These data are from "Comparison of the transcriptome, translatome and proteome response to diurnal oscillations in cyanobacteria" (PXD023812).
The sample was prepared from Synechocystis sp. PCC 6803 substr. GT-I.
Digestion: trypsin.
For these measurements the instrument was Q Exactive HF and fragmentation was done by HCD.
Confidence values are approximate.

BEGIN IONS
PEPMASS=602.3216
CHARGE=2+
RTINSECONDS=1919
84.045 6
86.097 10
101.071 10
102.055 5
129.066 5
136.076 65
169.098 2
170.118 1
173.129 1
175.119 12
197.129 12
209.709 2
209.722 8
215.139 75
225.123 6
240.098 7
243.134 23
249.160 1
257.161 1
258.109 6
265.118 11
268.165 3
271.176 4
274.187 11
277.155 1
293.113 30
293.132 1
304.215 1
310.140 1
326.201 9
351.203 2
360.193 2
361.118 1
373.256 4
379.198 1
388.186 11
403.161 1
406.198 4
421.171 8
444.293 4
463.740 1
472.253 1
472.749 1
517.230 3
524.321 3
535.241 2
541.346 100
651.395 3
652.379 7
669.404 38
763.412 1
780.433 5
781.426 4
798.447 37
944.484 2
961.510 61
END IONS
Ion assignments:
175.119,y1+ +R
274.187,y2+ +V
373.256,y3+ +V
444.293,y4+ +A
541.346,y5+ +P
271.176,y5++
669.404,y6+ +Q
798.447,y7+ +E
961.510,y8+ +Y
243.134,b2+ +EI
406.198,b3+ +Y
535.241,b4+ +E
257.161,y2-NH3+
524.321,y5-NH3+
652.379,y6-NH3+
780.433,y7-H2O+
781.426,y7-NH3+
944.484,y8-NH3+
472.253,y8-H2O++
472.749,y8-NH3++
225.123,b2-H2O+
388.186,b3-H2O+
517.230,b4-H2O+
102.055,a1+
215.139,a2+
169.098,internal PA
240.098,internal EQ-H2O
249.160,internal IY-CO
258.109,internal EQ
265.118,internal YE-CO
268.165,internal PAV
277.155,internal IY
293.113,internal YE
403.161,internal YEQ-H2O
421.171,internal YEQ
84.045,imm(E-H2O)
86.097,imm(L/I)
101.071,imm(Q)
136.076,imm(Y)
Match: EIYEQPAVVR
ID confidence: 99%
Modifications: none | Elemental formula: C54H86N14O17 | Theoretical neutral mass: 1202.6295 Da | Precursor error: -0.7 ppm | Explained intensity: 91% | Bonds covered: 8 of 9 | Protein match: Glutamine--fructose-6-phosphate aminotransferase [isomerizing] (glmS, P72720) | Protein's organism: Synechocystis sp. | Observed mass: 1202.629 Da | Residues the ladder does not order: E1-I2